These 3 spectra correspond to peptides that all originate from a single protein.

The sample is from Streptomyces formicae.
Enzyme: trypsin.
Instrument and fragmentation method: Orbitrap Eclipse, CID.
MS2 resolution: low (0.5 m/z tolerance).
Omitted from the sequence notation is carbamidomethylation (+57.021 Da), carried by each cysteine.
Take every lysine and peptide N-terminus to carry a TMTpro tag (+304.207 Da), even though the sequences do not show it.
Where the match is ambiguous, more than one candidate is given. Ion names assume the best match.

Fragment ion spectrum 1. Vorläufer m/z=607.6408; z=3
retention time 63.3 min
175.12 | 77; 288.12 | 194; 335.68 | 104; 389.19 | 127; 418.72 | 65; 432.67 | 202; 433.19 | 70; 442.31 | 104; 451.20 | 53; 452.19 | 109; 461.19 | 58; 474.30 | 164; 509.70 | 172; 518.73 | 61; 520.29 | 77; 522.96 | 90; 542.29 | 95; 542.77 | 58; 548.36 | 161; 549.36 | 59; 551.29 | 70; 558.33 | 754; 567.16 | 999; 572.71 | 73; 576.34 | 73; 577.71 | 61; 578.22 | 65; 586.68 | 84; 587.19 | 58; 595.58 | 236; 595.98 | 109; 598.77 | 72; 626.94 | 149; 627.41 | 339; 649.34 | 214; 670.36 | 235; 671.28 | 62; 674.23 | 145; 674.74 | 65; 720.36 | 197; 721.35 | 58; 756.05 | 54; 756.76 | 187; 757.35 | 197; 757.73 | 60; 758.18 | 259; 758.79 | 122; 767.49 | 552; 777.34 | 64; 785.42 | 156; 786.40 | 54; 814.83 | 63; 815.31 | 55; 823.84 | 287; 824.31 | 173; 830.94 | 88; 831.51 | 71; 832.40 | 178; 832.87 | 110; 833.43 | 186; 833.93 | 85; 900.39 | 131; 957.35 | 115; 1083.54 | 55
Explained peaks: y1 = 175.12, y2 = 288.12, y5^2+ = 335.68, b6^2+ = 389.19, b7^2+ = 432.67, y7^2+ = 451.20, b8-18^2+ = 452.19, b8^2+ = 461.19, y3 = 474.30, b9-18^2+ = 509.70, b9^2+ = 518.73, b3 = 520.29, y9^2+ = 522.96, y10-18^2+ = 542.29, y10^2+ = 551.29, b10-18^2+ = 567.16, b10^2+ = 576.34, y11^2+ = 586.68, b4 = 649.34, y5 = 670.36, y5 isotope = 671.28, b12^2+ = 674.23, b5 = 720.36, b5 isotope = 721.35, b13^2+ = 767.49, b6 = 777.34, y6 = 785.42, y6 isotope = 786.40, b14-18^2+ = 814.83, b14^2+ = 823.84, y7 = 900.39, y8 = 957.35, y10-18 = 1083.54
Sequences that fit:
- ASGEAGSGDDPVWIR (confidence 99%)

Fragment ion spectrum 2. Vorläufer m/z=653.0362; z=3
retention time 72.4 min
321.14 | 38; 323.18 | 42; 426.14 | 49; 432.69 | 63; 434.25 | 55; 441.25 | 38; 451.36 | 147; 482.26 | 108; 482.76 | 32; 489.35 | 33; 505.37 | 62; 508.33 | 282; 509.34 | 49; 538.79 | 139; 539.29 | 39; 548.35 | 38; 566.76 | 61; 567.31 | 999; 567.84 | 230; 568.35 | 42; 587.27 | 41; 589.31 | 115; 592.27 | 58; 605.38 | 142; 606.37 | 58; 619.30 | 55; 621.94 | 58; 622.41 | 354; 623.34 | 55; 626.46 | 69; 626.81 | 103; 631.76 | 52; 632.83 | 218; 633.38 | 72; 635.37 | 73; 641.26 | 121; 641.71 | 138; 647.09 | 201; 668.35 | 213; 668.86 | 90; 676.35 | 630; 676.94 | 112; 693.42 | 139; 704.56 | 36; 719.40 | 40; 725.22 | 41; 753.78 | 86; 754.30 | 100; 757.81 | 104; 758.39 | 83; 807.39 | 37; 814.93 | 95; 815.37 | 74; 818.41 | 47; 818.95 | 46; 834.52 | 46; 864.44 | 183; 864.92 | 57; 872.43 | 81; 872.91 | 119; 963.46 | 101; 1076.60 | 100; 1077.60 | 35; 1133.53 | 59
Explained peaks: y1-17 = 434.25, y6^2+ = 441.25, y1 = 451.36, b6^2+ = 482.26, b2 = 505.37, y2 = 508.33, y2 isotope = 509.34, b7^2+ = 538.79, b8^2+ = 567.31, y3-17 = 605.38, y3 = 622.41, y3 isotope = 623.34, b9^2+ = 632.83, precursor-18^3+ = 647.09, b10^2+ = 668.35, y10^2+ = 676.35, y4 = 693.42, b4 = 719.40, b12^2+ = 754.30, y5-17 = 807.39, b5 = 834.52, y6-17 = 864.44, b6 = 963.46, b7 = 1076.60, b7 isotope = 1077.60
Sequences that fit:
- TVTIDEIGMANGK (confidence 99%)

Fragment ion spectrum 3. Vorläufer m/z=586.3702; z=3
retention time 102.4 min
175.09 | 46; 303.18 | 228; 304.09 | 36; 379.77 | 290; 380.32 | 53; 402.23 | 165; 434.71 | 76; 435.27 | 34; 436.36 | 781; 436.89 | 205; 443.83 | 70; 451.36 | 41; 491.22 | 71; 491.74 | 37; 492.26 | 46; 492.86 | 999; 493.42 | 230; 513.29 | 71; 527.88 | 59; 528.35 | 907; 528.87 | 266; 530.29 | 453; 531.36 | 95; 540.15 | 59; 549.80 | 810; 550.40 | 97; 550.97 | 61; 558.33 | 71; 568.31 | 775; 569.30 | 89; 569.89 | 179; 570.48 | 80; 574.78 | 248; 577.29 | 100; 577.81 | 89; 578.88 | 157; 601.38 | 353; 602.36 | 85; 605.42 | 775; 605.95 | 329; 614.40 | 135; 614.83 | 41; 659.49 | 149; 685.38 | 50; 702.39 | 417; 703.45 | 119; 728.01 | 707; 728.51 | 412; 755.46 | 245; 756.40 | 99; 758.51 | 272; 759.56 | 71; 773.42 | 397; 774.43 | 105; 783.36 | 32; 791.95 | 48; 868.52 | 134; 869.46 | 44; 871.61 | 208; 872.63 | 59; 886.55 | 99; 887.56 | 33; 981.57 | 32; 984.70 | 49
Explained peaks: y1 = 175.09, y2 = 303.18, b5^2+ = 379.77, y3 = 402.23, y8-18^2+ = 434.71, b6^2+ = 436.36, y8^2+ = 443.83, b7^2+ = 492.86, y4-17 = 513.29, b8^2+ or b3-18 = 528.35, y4 = 530.29, y4 isotope = 531.36, y10^2+ = 549.80, b9-18^2+ = 569.89, b9^2+ = 578.88, y5 = 601.38, y5 isotope = 602.36, b10-18^2+ = 605.42, b10^2+ = 614.40, b4 = 659.49, y6-17 = 685.38, y6 = 702.39, y6 isotope = 703.45, b12^2+ = 728.01, y7-18 = 755.46, y7-18 isotope = 756.40, b5 = 758.51, b5 isotope = 759.56, y7 = 773.42, y7 isotope = 774.43, b13^2+ = 791.95, y8-18 = 868.52, b6 = 871.61, b6 isotope = 872.63, y8 = 886.55, y8 isotope = 887.56, y9-18 = 981.57, b7 = 984.70
Sequences that fit:
- AIGLVLLATAQVQR (confidence 99%)

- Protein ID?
  Putative transcriptional regulator (KY5_3559c, A0A291QAQ6).

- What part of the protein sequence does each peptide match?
  TVTIDEIGMANGK (79-91), ASGEAGSGDDPVWIR (334-348), AIGLVLLATAQVQR (392-405).

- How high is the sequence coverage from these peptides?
  9%, that is 42 of 462 residues.